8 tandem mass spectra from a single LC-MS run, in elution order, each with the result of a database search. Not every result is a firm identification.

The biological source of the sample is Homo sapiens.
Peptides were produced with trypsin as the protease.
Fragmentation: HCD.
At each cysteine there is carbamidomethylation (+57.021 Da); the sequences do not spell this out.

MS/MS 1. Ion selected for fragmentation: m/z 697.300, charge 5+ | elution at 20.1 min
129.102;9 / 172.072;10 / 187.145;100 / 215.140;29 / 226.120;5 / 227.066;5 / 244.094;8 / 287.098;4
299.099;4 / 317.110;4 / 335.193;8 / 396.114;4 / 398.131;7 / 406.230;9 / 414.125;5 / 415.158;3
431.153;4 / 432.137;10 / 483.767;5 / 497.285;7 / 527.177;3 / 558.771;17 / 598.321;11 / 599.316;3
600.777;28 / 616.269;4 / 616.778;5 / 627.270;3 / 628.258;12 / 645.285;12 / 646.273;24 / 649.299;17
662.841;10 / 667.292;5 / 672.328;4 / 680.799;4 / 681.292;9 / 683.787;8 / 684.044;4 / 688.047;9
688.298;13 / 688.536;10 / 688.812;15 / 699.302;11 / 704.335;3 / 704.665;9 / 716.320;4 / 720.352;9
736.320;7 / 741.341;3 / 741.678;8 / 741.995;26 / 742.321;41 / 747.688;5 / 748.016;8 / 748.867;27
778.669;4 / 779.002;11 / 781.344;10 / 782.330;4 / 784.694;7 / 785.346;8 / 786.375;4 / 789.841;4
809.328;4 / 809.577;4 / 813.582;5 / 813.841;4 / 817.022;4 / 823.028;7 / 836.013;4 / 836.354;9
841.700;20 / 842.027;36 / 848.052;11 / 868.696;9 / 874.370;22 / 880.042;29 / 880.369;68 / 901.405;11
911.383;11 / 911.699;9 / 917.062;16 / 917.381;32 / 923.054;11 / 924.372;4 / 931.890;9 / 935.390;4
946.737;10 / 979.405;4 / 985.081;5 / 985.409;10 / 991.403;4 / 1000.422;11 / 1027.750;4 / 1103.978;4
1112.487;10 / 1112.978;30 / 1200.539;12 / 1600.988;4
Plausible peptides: {"TLNGGSDAQDGNQPQHN(deam)GESNEDSKDNHEASTK": "98%"}
Theoretical neutral mass: 3481.4486 Da
Protein: PC4 and SFRS1-interacting protein (PSIP1, O75475)
Location: 477-509
Fragment assignments: 129.102 = y1-H2O, 172.072 = internal NG, 187.145 = a2, 215.140 = b2, 226.120 = internal QP, 244.094 = internal QD, 287.098 = internal DGN, 317.110 = internal GGSD, 335.193 = y3, 406.230 = y4, 415.158 = internal QDGN, 558.771 = y10^2, 627.270 = b7-H2O, 628.258 = b7-NH3, 645.285 = b7, 667.292 = y18^3, 672.328 = y6, 680.799 = y12^2, 699.302 = b8-NH3, 716.320 = b8, 742.321 = y20^3, 781.344 = y14^2, 786.375 = y7, 823.028 = y22^3, 842.027 = y23^3, 874.370 = y16^2, 880.369 = y24^3, 901.405 = y8, 923.054 = y25^3, 931.890 = y17^2, 946.737 = y26^3, 985.081 = y27^3, 985.409 = y27^3 M+1, 991.403 = y18-H2O^2, 1000.422 = y18^2, 1103.978 = y20-H2O^2, 1112.978 = y20^2

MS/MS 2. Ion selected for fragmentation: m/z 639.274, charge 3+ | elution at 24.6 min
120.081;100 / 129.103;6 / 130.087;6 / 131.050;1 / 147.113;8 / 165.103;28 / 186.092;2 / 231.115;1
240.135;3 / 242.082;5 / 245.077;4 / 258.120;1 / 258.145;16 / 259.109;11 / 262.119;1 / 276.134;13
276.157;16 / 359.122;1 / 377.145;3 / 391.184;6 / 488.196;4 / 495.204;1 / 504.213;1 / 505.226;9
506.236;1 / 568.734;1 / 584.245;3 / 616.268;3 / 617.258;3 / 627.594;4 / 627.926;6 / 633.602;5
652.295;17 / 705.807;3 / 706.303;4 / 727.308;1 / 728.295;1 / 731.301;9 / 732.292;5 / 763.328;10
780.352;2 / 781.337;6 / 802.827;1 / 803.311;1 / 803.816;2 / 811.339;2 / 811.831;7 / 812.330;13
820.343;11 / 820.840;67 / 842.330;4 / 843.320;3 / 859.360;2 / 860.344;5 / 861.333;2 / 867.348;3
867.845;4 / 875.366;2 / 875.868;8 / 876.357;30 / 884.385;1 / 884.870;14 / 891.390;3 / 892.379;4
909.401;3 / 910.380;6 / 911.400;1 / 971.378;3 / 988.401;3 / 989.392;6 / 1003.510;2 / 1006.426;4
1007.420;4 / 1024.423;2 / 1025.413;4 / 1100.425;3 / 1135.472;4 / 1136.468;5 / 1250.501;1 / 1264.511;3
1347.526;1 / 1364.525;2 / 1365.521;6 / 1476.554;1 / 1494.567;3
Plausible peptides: {"FQN(deam)DRTEDEQFNDEK": "60%", "FQNDRTEDEQ(deam)FNDEK": "40%"}
The peaks do not settle the modification site.
Protein: Calcium-binding protein 39 (CAB39, Q9Y376)
Location: 309-323
Fragment assignments, assuming the first: 120.081 = imm. F, 129.103 = y1-H2O, 130.087 = y1-NH3, 147.113 = y1, 245.077 = internal ED, 258.120 = b2-H2O, 258.145 = y2-H2O, 259.109 = b2-NH3, 262.119 = internal FN, 276.134 = b2, 276.157 = y2, 359.122 = internal QN(deam)D, 377.145 = internal FND, 391.184 = y3, 488.196 = y4-NH3, 495.204 = b8-H2O^2, 504.213 = b8^2, 505.226 = y4, 568.734 = b9^2, 633.602 = prec-NH3^3, 652.295 = y5, 705.807 = y11^2, 706.303 = b11^2, 763.328 = b6, 780.352 = y6, 811.831 = b13-H2O^2, 812.330 = y13-NH3^2, 820.840 = b13^2, 875.366 = b7-NH3, 875.868 = y14-H2O^2, 876.357 = b14-H2O^2, 884.870 = y14^2, 891.390 = y7-H2O, 892.379 = b7, 909.401 = y7, 989.392 = b8-H2O, 1006.426 = y8-H2O, 1007.420 = b8, 1024.423 = y8, 1135.472 = y9-H2O, 1136.468 = b9, 1264.511 = b10

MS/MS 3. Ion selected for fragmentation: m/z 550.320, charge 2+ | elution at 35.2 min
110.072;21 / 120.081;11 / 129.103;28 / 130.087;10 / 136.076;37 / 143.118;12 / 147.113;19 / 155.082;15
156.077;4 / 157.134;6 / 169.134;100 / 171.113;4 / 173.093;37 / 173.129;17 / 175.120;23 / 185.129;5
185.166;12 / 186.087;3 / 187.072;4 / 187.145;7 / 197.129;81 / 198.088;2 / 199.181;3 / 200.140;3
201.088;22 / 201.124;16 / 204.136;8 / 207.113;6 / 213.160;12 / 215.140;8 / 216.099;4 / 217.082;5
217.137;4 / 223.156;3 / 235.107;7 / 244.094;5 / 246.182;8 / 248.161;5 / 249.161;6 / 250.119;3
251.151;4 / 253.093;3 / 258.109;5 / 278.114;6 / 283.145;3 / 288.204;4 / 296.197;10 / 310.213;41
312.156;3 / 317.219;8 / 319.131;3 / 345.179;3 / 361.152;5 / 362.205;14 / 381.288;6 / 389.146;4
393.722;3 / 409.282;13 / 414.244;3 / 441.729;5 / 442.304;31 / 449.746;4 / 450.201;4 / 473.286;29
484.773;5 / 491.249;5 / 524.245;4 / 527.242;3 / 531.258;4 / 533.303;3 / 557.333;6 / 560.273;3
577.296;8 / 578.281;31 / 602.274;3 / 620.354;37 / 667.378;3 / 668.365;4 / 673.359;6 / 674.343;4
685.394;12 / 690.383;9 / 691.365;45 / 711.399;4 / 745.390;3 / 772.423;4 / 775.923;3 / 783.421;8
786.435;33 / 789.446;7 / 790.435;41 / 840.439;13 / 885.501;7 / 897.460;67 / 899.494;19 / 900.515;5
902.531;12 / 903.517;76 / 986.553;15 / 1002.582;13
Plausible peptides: {"PVLVLSQ(deam)NTK": "90%"}
Theoretical neutral mass: 1098.6285 Da
Protein: T-complex protein 1 subunit gamma (CCT3, P49368)
Location: 6-15
Fragment assignments: 129.103 = y1-H2O, 130.087 = y1-NH3, 147.113 = y1, 169.134 = a2, 197.129 = b2, 248.161 = y2, 310.213 = b3, 345.179 = y3-NH3, 362.205 = y3, 381.288 = a4, 409.282 = b4, 491.249 = y4, 560.273 = y5-H2O, 578.281 = y5, 673.359 = y6-H2O, 674.343 = y6-NH3, 691.365 = y6, 772.423 = y7-H2O, 790.435 = y7, 885.501 = y8-H2O, 903.517 = y8, 1002.582 = y9

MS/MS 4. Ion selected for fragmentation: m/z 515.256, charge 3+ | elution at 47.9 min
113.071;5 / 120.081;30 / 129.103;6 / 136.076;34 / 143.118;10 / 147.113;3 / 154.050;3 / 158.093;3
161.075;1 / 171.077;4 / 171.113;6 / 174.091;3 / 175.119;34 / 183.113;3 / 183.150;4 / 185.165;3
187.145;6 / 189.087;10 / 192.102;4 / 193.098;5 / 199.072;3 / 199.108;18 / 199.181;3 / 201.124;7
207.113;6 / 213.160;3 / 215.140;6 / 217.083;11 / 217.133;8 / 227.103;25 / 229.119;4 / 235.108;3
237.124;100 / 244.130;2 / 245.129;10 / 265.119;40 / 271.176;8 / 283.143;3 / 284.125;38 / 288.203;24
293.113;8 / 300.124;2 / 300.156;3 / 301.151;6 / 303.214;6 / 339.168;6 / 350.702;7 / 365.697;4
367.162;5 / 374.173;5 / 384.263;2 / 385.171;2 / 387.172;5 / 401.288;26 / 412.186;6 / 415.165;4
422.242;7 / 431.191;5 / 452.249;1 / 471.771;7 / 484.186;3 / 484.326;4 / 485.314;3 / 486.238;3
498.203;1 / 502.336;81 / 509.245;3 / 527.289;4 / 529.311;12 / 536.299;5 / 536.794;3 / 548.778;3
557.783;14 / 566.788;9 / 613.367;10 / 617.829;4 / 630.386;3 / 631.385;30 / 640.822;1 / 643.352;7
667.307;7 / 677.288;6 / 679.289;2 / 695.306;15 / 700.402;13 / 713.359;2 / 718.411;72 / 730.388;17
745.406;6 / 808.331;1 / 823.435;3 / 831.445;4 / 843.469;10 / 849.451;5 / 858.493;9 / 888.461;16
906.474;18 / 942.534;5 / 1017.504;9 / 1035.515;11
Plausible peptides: {"TYFPEGMSETLIR": "99%"}
Theoretical neutral mass: 1542.7388 Da
Protein: STE20-related kinase adapter protein beta (STRADB, Q9C0K7)
Location: 150-162
Fragment assignments: 120.081 = imm. F, 136.076 = imm. Y, 158.093 = y1-NH3, 175.119 = y1, 187.145 = internal TL-CO, 189.087 = internal SE-CO, 199.072 = internal SE-H2O, 199.108 = internal PE-CO, 215.140 = internal TL, 217.083 = internal SE, 217.133 = internal FP-CO, 227.103 = internal PE, 237.124 = a2, 245.129 = internal FP, 265.119 = b2, 271.176 = y2-NH3, 284.125 = internal PEG, 288.203 = y2, 350.702 = y6-H2O^2, 374.173 = internal FPE, 384.263 = y3-NH3, 401.288 = y3, 412.186 = b3, 415.165 = internal PEGM, 431.191 = internal FPEG, 484.326 = y4-H2O, 485.314 = y4-NH3, 502.336 = y4, 509.245 = b4, 557.783 = y10-H2O^2, 566.788 = y10^2, 613.367 = y5-H2O, 667.307 = a6, 677.288 = b6-H2O, 695.306 = b6, 700.402 = y6-H2O, 718.411 = y6, 808.331 = b7-H2O, 831.445 = y7-H2O, 849.451 = y7, 888.461 = y8-H2O, 906.474 = y8, 1017.504 = y9-H2O, 1035.515 = y9

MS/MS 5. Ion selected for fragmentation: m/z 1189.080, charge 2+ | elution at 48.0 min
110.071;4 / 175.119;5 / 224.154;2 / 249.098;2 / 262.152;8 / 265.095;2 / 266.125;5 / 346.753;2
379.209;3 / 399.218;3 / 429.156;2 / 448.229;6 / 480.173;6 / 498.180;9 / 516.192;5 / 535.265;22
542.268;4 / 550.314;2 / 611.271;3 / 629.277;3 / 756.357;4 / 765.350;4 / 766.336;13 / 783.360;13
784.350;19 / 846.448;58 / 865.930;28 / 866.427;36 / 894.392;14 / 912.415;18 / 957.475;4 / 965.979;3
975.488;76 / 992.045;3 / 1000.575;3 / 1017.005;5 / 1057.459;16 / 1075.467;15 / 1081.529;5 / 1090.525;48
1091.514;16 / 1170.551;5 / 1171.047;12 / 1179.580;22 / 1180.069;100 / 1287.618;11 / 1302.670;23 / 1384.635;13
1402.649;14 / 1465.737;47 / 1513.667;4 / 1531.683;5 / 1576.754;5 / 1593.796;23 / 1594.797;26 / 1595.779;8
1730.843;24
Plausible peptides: {"Q(deam)SETSIHQYLVDEPTLSWSR": "90%", "QSETSIHQ(deam)YLVDEPTLSWSR": "10%"}
The peaks do not settle the modification site.
Theoretical neutral mass: 2376.1234 Da
Protein: STE20-related kinase adapter protein beta (STRADB, Q9C0K7)
Location: 22-41
Fragment assignments, assuming the first: 110.071 = imm. H, 175.119 = y1, 262.152 = y2, 266.125 = internal HQ, 379.209 = internal IHQ, 429.156 = b4-H2O, 448.229 = y3, 516.192 = b5-H2O, 535.265 = y4, 629.277 = b6-H2O, 756.357 = a7, 766.336 = b13^2, 784.350 = b7, 846.448 = y7, 865.930 = y14^2, 866.427 = y14^2 M+1, 894.392 = b8-H2O, 912.415 = b8, 957.475 = y8-H2O, 965.979 = y16^2, 975.488 = y8, 1057.459 = b9-H2O, 1075.467 = b9, 1090.525 = y9, 1170.551 = b10-H2O, 1180.069 = prec-H2O^2, 1287.618 = b11, 1302.670 = y11, 1384.635 = b12-H2O, 1402.649 = b12, 1465.737 = y12, 1513.667 = b13-H2O, 1531.683 = b13, 1576.754 = y13-NH3, 1593.796 = y13, 1594.797 = y13 M+1, 1730.843 = y14

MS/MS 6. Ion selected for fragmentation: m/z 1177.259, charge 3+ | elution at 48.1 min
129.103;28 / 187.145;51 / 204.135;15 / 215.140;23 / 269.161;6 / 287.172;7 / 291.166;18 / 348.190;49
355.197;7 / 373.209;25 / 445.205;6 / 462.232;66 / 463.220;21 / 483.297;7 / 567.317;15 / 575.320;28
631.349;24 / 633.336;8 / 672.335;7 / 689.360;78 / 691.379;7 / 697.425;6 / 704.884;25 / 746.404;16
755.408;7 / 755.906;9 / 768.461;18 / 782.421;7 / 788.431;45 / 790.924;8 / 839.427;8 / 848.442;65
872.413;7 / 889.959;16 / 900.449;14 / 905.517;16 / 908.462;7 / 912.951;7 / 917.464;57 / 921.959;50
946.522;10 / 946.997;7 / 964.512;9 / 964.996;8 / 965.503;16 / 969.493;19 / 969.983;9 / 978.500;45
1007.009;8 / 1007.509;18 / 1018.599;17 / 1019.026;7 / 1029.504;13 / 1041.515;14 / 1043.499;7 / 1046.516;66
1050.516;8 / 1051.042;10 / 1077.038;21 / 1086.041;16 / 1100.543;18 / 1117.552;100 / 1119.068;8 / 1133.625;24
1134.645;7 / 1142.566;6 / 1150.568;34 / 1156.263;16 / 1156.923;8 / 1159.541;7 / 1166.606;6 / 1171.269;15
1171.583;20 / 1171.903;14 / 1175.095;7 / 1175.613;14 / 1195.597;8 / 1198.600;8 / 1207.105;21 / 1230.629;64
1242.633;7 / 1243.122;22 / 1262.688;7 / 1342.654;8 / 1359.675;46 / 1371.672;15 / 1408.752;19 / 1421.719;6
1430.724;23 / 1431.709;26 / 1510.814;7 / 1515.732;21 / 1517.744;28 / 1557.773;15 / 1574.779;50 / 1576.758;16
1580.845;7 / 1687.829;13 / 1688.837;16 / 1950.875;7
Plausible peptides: {"TIGTKPVAHIDQFTADM(ox)LGSAELAEEVNLNGSGK": "99%"}
Theoretical neutral mass: 3528.7406 Da
Protein: T-complex protein 1 subunit delta (CCT4, P50991)
Location: 339-372
Fragment assignments: 129.103 = y1-H2O, 187.145 = a2, 204.135 = y2, 215.140 = b2, 269.161 = internal GTK-H2O, 287.172 = internal GTK, 291.166 = y3, 348.190 = y4, 355.197 = b4-H2O, 373.209 = b4, 445.205 = y5-NH3, 462.232 = y5, 483.297 = b5-H2O, 567.317 = b11^2, 575.320 = y6, 631.349 = b12^2, 633.336 = internal PVAHID, 672.335 = y7-NH3, 689.360 = y7, 697.425 = b7, 704.884 = b13^2, 746.404 = b14-H2O^2, 755.408 = b14^2, 755.906 = b14^2 M+1, 768.461 = b8, 782.421 = b15-NH3^2, 788.431 = y8, 790.924 = b15^2, 839.427 = b16-H2O^2, 848.442 = b16^2, 900.449 = y9-NH3, 905.517 = b9, 912.951 = b17-H2O^2, 917.464 = y9, 921.959 = b17^2, 969.493 = b18-H2O^2, 969.983 = b18-NH3^2, 978.500 = b18^2, 1007.009 = b19^2, 1007.509 = b19^2 M+1, 1018.599 = b10, 1029.504 = y10-NH3, 1041.515 = b20-H2O^2, 1046.516 = y10, 1050.516 = b20^2, 1077.038 = b21-H2O^2, 1086.041 = b21^2, 1100.543 = y11-NH3, 1117.552 = y11, 1133.625 = b11, 1150.568 = b22^2, 1171.269 = prec-H2O^3, 1171.583 = prec-NH3^3, 1198.600 = b23-NH3^2, 1207.105 = b23^2, 1230.629 = y12, 1242.633 = b24^2, 1342.654 = y13-NH3, 1359.675 = y13, 1371.672 = b26^2, 1408.752 = b13, 1430.724 = y14, 1517.744 = y15, 1574.779 = y16, 1580.845 = b15, 1687.829 = y17, 1688.837 = y17 M+1

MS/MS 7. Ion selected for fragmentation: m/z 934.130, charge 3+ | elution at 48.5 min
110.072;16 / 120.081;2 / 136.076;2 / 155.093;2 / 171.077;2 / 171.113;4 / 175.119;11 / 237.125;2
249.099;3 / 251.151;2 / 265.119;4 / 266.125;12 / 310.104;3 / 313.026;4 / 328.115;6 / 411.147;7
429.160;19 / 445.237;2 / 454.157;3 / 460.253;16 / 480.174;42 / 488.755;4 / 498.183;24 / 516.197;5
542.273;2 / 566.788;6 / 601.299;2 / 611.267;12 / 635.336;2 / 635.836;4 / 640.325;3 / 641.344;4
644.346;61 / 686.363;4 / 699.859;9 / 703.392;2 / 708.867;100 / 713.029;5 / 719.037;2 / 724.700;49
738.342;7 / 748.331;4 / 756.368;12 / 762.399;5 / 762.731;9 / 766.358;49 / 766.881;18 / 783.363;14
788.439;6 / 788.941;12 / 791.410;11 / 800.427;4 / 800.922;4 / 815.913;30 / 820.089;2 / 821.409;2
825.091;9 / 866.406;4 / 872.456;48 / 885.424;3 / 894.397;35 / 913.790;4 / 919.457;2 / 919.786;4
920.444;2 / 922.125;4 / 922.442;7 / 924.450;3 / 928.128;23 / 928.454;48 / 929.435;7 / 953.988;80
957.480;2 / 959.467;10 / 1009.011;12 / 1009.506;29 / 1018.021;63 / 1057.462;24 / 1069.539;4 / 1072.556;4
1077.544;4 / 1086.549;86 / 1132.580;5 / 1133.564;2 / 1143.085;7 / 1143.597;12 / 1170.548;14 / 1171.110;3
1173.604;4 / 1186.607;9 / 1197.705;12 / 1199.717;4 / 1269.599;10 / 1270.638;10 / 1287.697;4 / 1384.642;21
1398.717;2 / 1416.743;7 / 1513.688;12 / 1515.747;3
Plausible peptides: {"(pyro)-QSETSIHQYLVDEPTLSWSRPSTR": "99%"}
Theoretical neutral mass: 2799.3464 Da
Protein: STE20-related kinase adapter protein beta (STRADB, Q9C0K7)
Location: 22-45
Fragment assignments: 110.072 = imm. H, 136.076 = imm. Y, 171.077 = a2, 175.119 = y1, 251.151 = internal IH, 266.125 = internal HQ, 310.104 = b3-H2O, 328.115 = b3, 429.160 = b4, 445.237 = y7^2, 460.253 = y4, 488.755 = y8^2, 498.183 = b5-H2O, 516.197 = b5, 542.273 = internal IHQY, 611.267 = b6-H2O, 635.336 = y11-H2O^2, 635.836 = y11-NH3^2, 644.346 = y11^2, 686.363 = y6-NH3, 699.859 = y12-H2O^2, 703.392 = y6, 708.867 = y12^2, 748.331 = b7-H2O, 815.913 = y14^2, 825.091 = y21^3, 866.406 = a8, 872.456 = y15^2, 894.397 = b8, 928.128 = prec-H2O^3, 928.454 = prec-NH3^3, 953.988 = y16^2, 959.467 = y8-NH3, 1009.011 = y17-H2O^2, 1009.506 = y17-NH3^2, 1018.021 = y17^2, 1057.462 = b9, 1072.556 = y9-NH3, 1077.544 = y18-H2O^2, 1086.549 = y18^2, 1143.085 = y19^2, 1170.548 = b10, 1173.604 = y10-NH3, 1186.607 = y20^2, 1287.697 = y11, 1384.642 = b12, 1398.717 = y12-H2O, 1513.688 = b13

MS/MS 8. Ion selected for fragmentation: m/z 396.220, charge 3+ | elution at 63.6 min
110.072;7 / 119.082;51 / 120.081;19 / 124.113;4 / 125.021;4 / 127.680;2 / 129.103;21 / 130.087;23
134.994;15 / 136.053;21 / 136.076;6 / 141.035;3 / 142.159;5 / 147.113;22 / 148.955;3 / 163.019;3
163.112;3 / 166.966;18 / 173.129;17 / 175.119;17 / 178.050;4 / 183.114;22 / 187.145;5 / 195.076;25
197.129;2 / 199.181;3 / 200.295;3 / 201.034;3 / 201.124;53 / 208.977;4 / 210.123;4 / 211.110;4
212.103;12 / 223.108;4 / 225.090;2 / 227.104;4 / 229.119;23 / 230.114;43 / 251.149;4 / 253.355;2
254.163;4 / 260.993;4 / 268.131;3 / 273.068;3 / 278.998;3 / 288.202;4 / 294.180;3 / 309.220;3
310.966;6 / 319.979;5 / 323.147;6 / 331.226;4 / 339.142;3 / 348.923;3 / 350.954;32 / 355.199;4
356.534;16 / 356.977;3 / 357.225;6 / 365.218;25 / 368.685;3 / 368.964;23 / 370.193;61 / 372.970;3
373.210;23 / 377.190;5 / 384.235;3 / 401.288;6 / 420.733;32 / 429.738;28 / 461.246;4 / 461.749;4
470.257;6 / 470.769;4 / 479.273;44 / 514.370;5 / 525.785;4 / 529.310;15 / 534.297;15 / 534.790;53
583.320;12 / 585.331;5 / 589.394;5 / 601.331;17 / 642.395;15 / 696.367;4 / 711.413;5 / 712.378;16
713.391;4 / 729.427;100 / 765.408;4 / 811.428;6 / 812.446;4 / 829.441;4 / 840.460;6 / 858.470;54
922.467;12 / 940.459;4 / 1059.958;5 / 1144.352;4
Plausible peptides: {"TQVESLRPEK": "99%"}
Theoretical neutral mass: 1185.6354 Da
Protein: STE20-related kinase adapter protein beta (STRADB, Q9C0K7)
Location: 12-21
Fragment assignments: 129.103 = y1-H2O, 130.087 = y1-NH3, 147.113 = y1, 173.129 = internal SL-CO, 183.114 = internal SL-H2O, 201.124 = internal SL, 211.110 = internal VE-H2O, 212.103 = b2-H2O, 227.104 = internal PE, 229.119 = internal VE, 230.114 = b2, 254.163 = internal RP, 355.199 = y3-H2O, 357.225 = internal SLR, 365.218 = y6^2, 373.210 = y3, 420.733 = y7-H2O^2, 429.738 = y7^2, 479.273 = y8^2, 529.310 = y4, 534.297 = y9-H2O^2, 534.790 = y9-NH3^2, 642.395 = y5, 711.413 = y6-H2O, 729.427 = y6, 840.460 = y7-H2O, 858.470 = y7